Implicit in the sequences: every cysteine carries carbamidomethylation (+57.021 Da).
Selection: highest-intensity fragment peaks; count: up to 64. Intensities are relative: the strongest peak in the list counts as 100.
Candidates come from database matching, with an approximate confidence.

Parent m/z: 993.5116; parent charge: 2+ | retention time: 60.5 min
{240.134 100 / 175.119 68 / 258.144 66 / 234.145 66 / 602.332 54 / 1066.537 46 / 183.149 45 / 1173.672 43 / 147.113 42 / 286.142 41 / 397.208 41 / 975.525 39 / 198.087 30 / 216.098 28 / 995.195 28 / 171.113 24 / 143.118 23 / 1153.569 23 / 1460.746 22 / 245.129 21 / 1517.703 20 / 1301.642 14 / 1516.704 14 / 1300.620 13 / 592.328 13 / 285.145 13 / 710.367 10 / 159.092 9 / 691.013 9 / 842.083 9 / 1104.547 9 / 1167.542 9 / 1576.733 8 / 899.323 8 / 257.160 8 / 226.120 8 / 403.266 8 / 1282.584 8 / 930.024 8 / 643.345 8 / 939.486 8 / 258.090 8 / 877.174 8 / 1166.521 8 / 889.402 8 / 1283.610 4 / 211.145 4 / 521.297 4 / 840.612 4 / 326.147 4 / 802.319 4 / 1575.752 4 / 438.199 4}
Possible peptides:
1. GTVVLSEFSATSTNASSISK (confidence 0.90)
Theoretical neutral mass: 1984.9953 Da | Precursor error: +6.7 ppm | Explained intensity: 37% | Bond coverage: 9 of 19 | Stretches of unproven order: G1-V3, V4-L5, S6-E7, A10-N14, S16-I18
Peak labels:
240.134 b3-H2O
258.144 b3
234.145 y2
1066.537 y11
147.113 y1
1153.569 y12
1517.703 y15 M+1
1516.704 y15
1300.620 y13
592.328 y6
1283.610 y13-NH3
521.297 y5

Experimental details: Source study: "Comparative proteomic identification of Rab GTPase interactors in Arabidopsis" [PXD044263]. Source organism: Arabidopsis thaliana. Cleavage enzyme: trypsin. MS/MS acquired on Q Exactive.